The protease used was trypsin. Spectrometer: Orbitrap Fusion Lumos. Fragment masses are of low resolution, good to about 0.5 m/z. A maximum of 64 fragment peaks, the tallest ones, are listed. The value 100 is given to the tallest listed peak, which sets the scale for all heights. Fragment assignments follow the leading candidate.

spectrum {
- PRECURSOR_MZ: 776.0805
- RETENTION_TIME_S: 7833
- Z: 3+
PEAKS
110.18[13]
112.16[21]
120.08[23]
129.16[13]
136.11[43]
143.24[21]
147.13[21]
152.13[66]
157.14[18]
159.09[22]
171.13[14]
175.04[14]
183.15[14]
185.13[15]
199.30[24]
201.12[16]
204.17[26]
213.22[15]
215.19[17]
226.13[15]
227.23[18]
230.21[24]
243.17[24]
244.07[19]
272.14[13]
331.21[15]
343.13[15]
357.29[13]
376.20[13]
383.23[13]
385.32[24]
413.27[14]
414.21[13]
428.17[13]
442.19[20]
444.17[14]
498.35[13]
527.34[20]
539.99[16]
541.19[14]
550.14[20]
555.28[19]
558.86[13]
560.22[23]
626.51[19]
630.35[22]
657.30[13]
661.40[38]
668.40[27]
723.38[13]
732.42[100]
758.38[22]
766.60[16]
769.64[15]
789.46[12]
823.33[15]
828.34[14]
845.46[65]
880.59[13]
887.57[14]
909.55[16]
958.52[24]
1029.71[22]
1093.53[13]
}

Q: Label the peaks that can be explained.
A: 147.13: y1, 204.17: y2, 560.22: y5, 661.40: y6, 331.21: y6 2+, 732.42: y7, 845.46: y8, 958.52: y9, 1029.71: y10, 171.13: b2, 343.13: b4, 442.19: b5, 555.28: b6, 668.40: b7, 527.34: a6, 159.09: immonium W

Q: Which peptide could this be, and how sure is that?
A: GIGDVLIAWENEALLATNELGK - 99%

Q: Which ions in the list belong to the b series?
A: b2, b4, b5, b6 and b7.

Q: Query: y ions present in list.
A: y1, y2, y5, y6, y7, y8, y9 and y10.

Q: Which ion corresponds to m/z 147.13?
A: At m/z 147.13 the ion is y1, which denotes the last residue (K), charge 1+.